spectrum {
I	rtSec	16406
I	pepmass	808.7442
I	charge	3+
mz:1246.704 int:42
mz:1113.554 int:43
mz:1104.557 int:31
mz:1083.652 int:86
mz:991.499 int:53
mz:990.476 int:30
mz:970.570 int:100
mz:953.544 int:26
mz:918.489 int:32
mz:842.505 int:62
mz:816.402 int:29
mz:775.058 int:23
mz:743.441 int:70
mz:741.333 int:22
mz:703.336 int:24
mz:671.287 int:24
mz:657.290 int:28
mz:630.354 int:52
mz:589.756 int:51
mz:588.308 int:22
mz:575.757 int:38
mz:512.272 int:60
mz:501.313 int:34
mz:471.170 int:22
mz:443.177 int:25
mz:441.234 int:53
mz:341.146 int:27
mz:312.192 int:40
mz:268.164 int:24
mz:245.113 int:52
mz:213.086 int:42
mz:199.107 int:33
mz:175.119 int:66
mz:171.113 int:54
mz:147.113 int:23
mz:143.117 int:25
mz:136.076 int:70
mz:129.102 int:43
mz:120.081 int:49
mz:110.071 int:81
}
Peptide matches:
1. TPDEEQNLNHYIQVLENLVR (prob. 0.99)
Calculated monoisotopic mass: 2423.2081 Da; Backbone bonds with an ion: 11 of 19; Protein: Sperm equatorial segment protein 1 (SPESP1, Q6UW49); Location: 26-45; Species: Homo sapiens; Measured neutral mass: 2423.211 Da; Residues the ladder does not order: D3-E4, E5-H10, N17-V19
Identified fragments: 110.071 (immonium H); 136.076 (immonium Y); 171.113 (a2); 175.119 (y1); 199.107 (b2); 213.086 (internal PD); 443.177 (b4); 471.170 (internal PDEE); 501.313 (y4); 589.756 (b10(2+)); 630.354 (y5); 671.287 (b11(2+)); 743.441 (y6); 775.058 (y19(3+)); 842.505 (y7); 918.489 (y15-NH3(2+)); 953.544 (y8-NH3); 970.570 (y8); 1083.652 (y9); 1104.557 (y18-H2O(2+)); 1113.554 (y18(2+)); 1246.704 (y10)

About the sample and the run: This one is from Homo sapiens. The sample: material: ejaculated spermatozoa. MS2 fragmentation method: HCD.